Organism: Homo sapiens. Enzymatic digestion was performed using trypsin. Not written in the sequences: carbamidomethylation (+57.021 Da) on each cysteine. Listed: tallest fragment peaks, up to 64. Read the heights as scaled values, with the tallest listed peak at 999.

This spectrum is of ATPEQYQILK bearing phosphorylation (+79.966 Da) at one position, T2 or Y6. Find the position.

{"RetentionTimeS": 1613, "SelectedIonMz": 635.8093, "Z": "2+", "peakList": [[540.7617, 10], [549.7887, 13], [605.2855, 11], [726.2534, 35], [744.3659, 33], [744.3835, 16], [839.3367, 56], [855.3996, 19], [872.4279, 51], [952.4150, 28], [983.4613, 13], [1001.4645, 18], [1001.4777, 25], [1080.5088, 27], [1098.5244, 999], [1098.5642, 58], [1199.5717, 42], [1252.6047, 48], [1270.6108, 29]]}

Y6 is the modified position, so the peptide reads ATPEQY(ph)QILK. y5 at 744.3659, y6 at 872.4279 and y8 at 1098.5244 can be matched with the modification on Y6, but not with it on T2.

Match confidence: 99%
Peak assignments:
- 540.7617: y8-H2O(2+)
- 726.2534: int PEQY(ph)Q
- 744.3659: y5
- 839.3367: int PEQY(ph)QI
- 855.3996: y6-NH3
- 872.4279: y6
- 983.4613: y7-H2O
- 1001.4645: y7
- 1080.5088: y8-H2O
- 1098.5244: y8
- 1199.5717: y9
- 1270.6108: precursor